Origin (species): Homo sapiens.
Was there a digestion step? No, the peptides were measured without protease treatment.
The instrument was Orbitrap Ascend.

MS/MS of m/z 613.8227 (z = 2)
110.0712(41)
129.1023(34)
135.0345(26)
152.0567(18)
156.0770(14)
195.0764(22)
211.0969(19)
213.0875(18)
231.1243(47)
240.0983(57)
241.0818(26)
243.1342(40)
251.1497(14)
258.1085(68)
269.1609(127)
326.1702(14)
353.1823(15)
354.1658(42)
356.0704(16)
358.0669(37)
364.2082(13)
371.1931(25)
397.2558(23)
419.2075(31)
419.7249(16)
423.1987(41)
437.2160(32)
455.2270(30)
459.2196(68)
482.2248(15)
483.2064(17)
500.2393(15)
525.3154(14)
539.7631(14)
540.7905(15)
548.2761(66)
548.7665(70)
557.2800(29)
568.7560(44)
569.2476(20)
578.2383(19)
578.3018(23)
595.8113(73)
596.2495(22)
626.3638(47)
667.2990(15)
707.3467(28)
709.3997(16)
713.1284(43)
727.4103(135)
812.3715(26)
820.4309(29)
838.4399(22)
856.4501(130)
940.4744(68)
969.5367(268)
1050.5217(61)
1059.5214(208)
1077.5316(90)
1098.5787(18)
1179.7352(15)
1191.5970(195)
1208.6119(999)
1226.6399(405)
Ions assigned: y2 +HL (269.16); y3 +K (397.26); y4 +Q (525.32); y5 +T (626.36); y6 +T (727.41); y6++ (364.21); y7 +E (856.45); y8 +L (969.54); y9 +E (1098.58); b2 +QE (258.11); b3 +L (371.19); b4 +E (500.24); b9++ (548.28); y2-H2O (251.15); y6-H2O (709.40); y7-H2O (838.44); y7-H2O++ (419.72); y9-H2O++ (540.79); b2-H2O (240.10); b2-NH3 (241.08); b3-H2O (353.18); b3-NH3 (354.17); b4-H2O (482.22); b4-NH3 (483.21); b7-H2O (812.37); b8-H2O (940.47); b9-H2O (1077.53); b9-NH3++ (539.76); precursor (1226.64); Imm-H (110.07)
Putative IDs:
1) QELETTQKHL: 99%
Mods: none | Error: +0.5 ppm | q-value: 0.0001 | Taxon: Homo sapiens | Observed mass: 1225.631 Da | Residues whose order the peaks leave open: none